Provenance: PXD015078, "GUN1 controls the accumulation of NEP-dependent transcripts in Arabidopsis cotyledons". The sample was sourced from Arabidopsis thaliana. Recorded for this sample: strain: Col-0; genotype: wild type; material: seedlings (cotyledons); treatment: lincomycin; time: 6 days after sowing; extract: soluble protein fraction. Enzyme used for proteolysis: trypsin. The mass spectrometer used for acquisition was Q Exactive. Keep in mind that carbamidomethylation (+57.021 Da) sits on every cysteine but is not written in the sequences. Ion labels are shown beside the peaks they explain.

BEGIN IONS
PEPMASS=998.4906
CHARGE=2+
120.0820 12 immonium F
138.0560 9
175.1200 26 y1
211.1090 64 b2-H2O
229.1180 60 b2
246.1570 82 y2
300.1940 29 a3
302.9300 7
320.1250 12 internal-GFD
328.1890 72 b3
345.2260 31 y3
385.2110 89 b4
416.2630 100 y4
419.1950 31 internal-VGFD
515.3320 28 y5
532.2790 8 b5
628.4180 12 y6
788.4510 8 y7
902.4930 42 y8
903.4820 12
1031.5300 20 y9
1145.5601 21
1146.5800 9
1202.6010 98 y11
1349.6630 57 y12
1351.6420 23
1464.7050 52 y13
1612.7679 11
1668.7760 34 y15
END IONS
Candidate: [+42.0106]-SVVGFDFGNENCLVAVAR
ID confidence: very strong, 99%
Molecular formula: C87H134N24O28S
Calculated monoisotopic mass: 1994.9520 Da
Share of listed intensity explained: 91%
Backbone bonds with an ion: 15 of 17
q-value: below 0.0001
Precursor neutral mass: 1994.967 Da
Residues whose order the peaks leave open: S1-V2, G8-N9